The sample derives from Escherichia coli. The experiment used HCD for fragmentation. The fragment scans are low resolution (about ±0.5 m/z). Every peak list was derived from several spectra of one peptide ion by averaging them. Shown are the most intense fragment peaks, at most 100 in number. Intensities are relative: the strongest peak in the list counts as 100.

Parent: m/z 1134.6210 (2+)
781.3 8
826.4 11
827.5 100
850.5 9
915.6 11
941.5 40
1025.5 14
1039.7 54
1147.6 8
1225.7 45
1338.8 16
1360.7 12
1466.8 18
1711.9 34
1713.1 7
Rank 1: QTLTIGSTQIWVLPNPSGLSR
Confidence in the match: highly likely
Competing matches: n/a
Mods: none; Intensity explained: 74%; Protein's organism: Escherichia coli; Order not shown by the fragments: Q1-I5, G6-T8, V12-L13, P14-R21
Assigned peaks: 827.5 y8; 1039.7 y10; 1225.7 y11; 1338.8 y12; 1466.8 y13; 1711.9 y16; 1025.5 b10-H2O; 1713.1 y16 iso1